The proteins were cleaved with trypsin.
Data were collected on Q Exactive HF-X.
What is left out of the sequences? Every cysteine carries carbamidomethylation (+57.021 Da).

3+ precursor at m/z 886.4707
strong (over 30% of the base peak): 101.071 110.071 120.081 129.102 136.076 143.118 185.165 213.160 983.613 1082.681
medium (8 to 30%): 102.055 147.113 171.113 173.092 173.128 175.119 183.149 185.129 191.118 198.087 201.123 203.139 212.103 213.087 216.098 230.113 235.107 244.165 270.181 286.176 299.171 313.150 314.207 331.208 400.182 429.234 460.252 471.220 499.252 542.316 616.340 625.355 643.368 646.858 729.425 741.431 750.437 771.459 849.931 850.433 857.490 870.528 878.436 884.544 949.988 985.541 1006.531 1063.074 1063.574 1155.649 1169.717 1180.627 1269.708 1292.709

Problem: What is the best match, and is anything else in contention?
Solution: GIQSFLLSIYNEHGIQQIGVEVGR
Probability: 0.99

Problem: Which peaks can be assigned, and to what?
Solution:
* 101.071 = Q immonium
* 102.055 = E immonium
* 110.071 = H immonium
* 120.081 = F immonium
* 136.076 = Y immonium
* 143.118 = a2
* 171.113 = b2
* 175.119 = y1
* 270.181 = int IGV
* 299.171 = b3
* 314.207 = int LLS
* 331.208 = y3
* 460.252 = y4
* 616.340 = y6
* 646.858 = y12++
* 729.425 = y7
* 741.431 = b7-H2O
* 849.931 = y15++
* 850.433 = y15++ isotope
* 857.490 = y8
* 949.988 = y17++
* 985.541 = y9
* 1006.531 = y18++
* 1063.074 = y19++
* 1063.574 = y19++ isotope
* 1155.649 = y11
* 1292.709 = y12

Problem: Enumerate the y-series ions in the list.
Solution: y1, y3, y4, y6, y7, y8, y9, y11, y12, y15, y17, y18 and y19.

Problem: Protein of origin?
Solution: Collagen alpha-1(XI) chain (COL11A1, P12107, Homo sapiens), residues 110 to 133.

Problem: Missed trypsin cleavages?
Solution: The peptide contains none.

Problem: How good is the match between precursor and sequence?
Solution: The mass error is -2.6 ppm, as the calculated m/z is 886.4730.